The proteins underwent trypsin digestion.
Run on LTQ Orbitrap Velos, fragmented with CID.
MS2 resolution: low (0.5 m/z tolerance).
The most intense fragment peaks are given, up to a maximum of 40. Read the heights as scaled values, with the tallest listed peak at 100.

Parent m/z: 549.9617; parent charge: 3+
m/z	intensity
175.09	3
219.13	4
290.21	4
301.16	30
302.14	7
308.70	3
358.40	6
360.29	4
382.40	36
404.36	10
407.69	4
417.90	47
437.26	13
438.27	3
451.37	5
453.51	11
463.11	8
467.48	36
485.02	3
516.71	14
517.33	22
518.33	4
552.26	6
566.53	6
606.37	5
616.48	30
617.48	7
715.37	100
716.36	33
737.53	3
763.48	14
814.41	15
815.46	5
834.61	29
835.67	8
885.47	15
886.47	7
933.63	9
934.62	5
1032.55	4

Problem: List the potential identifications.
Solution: (itraq8)-VLVM(ox)AVYDFDR
Confidence: secure, 99%
Other contenders: n/a

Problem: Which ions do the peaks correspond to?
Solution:
ion	m/z
y1	175.09
y3^2+	219.13
y2	290.21
y5^2+	358.40
b4^2+	382.40
b1	404.36
y6^2+	407.69
b5^2+	417.90
y3	437.26
y3 M+1	438.27
b6^2+	467.48
y8^2+	516.71
y4	552.26
y9^2+	566.53
b8^2+	606.37
b3	616.48
b3 M+1	617.48
y5	715.37
y5 M+1	716.36
b10^2+	737.53
b4	763.48
y6	814.41
y6 M+1	815.46
b5	834.61
b5 M+1	835.67
y7	885.47
y7 M+1	886.47
b6	933.63
b6 M+1	934.62
y8	1032.55

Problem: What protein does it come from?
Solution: Synaptotagmin-5 (Syt5, P47861, Rattus norvegicus), residues 190 to 200.